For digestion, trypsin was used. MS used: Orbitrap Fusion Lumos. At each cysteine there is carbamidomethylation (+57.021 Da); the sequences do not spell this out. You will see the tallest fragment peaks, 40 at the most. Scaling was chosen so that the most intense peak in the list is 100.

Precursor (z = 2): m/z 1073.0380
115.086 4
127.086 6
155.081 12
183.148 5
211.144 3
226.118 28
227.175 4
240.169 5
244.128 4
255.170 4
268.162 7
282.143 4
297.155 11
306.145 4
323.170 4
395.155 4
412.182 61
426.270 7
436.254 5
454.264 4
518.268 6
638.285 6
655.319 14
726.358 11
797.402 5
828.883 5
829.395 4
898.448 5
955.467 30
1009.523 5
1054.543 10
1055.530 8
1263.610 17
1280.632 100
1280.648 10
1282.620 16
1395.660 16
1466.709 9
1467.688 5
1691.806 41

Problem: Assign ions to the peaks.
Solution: 518.268: y4 | 655.319: y5 +H | 726.358: y6 +A | 797.402: y7 +A | 898.448: y8 +T | 955.467: y9 +G | 1054.543: y10 +V | 1280.632: y12 +PE | 1395.660: y13 +D | 1466.709: y14 +A | 1691.806: y16 +PQ | 244.128: b3 +SVG | 454.264: b5 +PL | 1263.610: y12-NH3 | 226.118: b3-H2O | 323.170: b4-H2O | 436.254: b5-H2O | 426.270: a5 | 127.086: int GP-CO | 155.081: int GP | 183.148: int PL-CO | 211.144: int PL | 297.155: int PQA | 412.182: int PQAD

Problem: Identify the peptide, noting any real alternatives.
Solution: SVGPLPQADPEVGTAAHQTNR 0.99

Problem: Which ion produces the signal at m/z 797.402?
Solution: The signal at m/z 797.402 is annotated y7: the last 7 residues (AAHQTNR), charge 1+.

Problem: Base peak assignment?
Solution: m/z 1280.632 is identified as y12, representing the last 12 residues (PEVGTAAHQTNR), charge 1+.

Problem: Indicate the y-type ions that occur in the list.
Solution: y4, y5, y6, y7, y8, y9, y10, y12, y13, y14 and y16.